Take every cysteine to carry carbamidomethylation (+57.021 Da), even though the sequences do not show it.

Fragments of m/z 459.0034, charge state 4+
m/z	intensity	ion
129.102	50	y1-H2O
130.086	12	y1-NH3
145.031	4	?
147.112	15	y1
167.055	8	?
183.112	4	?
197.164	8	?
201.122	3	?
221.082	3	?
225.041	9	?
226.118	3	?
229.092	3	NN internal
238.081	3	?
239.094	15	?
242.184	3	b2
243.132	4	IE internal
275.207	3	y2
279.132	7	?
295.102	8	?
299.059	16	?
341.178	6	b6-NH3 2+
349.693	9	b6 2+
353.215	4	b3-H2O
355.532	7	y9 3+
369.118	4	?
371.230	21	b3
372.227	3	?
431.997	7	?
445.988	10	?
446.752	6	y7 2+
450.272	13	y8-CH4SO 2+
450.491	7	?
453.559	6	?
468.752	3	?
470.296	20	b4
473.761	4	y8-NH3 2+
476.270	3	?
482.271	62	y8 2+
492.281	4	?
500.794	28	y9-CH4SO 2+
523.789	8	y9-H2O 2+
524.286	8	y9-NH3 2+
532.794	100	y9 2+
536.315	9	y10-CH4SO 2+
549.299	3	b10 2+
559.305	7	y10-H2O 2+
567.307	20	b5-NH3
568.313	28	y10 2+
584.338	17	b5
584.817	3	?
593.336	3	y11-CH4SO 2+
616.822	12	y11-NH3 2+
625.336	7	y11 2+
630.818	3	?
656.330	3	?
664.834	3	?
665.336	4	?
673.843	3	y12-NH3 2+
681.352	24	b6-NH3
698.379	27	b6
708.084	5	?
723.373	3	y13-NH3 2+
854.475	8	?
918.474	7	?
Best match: KIEVNNATARVM[Oxidation]TNKK
P(correct): 0.99
Modifications: oxidation on M12
Monoisotopic mass: 1831.9938 Da
Matched intensity: 76%
Cleavages seen: 11 of 15
Precursor neutral mass: 1831.984 Da

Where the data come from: Sample organism: Homo sapiens. enzyme=trypsin. Fragment ions were generated by HCD.